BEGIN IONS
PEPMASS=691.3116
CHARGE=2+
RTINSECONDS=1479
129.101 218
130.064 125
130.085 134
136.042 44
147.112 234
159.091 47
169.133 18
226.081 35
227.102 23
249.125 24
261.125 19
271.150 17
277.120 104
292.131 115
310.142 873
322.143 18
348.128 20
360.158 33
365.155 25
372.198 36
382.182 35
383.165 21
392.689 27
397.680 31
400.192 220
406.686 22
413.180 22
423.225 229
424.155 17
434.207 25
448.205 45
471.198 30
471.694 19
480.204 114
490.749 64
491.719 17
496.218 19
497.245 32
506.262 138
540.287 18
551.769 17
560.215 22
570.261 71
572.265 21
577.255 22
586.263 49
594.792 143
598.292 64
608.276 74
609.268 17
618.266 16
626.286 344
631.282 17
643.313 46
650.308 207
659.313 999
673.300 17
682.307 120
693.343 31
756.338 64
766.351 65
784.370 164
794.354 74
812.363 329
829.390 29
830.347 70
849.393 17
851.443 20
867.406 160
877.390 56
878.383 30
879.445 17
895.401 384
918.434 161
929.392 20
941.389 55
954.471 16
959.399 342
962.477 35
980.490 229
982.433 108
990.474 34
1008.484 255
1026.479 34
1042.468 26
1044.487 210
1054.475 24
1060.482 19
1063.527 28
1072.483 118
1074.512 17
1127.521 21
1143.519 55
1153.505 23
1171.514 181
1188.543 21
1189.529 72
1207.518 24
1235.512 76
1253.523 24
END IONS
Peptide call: ENRPEWM[+15.9949]IM[+31.9898]K
Certainty: strong
Other candidates: -
Modified residues: oxidation on M7 and dioxidation on M9; Chemical formula: C58H92N16O19S2; Monoisotopic mass: 1380.6166 Da; Error: -5.8 ppm; Matched intensity: 76%; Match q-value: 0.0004; Taxon: Flavobacterium johnsoniae
Interpreted peaks: {"precursor-64^2+": 659.313, "y2": 310.142, "b7-64": 895.401, "b5": 626.286, "b7": 959.399, "b6": 812.363, "b8-64": 1008.484, "y1": 147.112, "y3": 423.225, "b3": 400.192, "y1-18": 129.101, "a8": 1044.487, "b9-64": 1171.514, "a6": 784.370, "y7-64": 918.434, "y4-64": 506.262, "y1-17": 130.085, "precursor-18^2+": 682.307, "b8": 1072.483, "y2-18": 292.131, "b7^2+": 480.204, "y7": 982.433, "int(IM[+31.9898])": 277.120, "b9": 1235.512, "b5-18": 608.276, "b6-18": 794.354, "y4": 570.261, "a5": 598.292, "y5": 756.338, "b7-18": 941.389, "imm(W)": 159.091, "a3": 372.198, "b3-18": 382.182, "b2-18": 226.081, "b4": 497.245, "b6-18^2+": 397.680, "b7-18^2+": 471.198, "b8-18": 1054.475, "int(IM[+31.9898]-28)": 249.125, "a9": 1207.518, "int(PE)": 227.102, "int(PEW)": 413.180, "int(PEWM[+15.9949])": 560.215, "b6^2+": 406.686, "b3-17": 383.165, "b7-17^2+": 471.694, "int(M[+15.9949]I)": 261.125, "int(NR)": 271.150, "int(PEWM[+15.9949]I)": 673.300, "y7^2+": 491.719, "int(M[+15.9949]IM[+31.9898])": 424.155, "b9^2+": 618.266}

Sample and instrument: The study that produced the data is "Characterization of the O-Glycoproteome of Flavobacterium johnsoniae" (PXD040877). This sample is of Flavobacterium johnsoniae UW101 origin. Sample conditions: strain: UW101; material: soluble fraction; extract: SDS-PAGE gel bands, trypsin digest. The peptides result from digestion with trypsin. Instrument for these spectra: Orbitrap Fusion Lumos.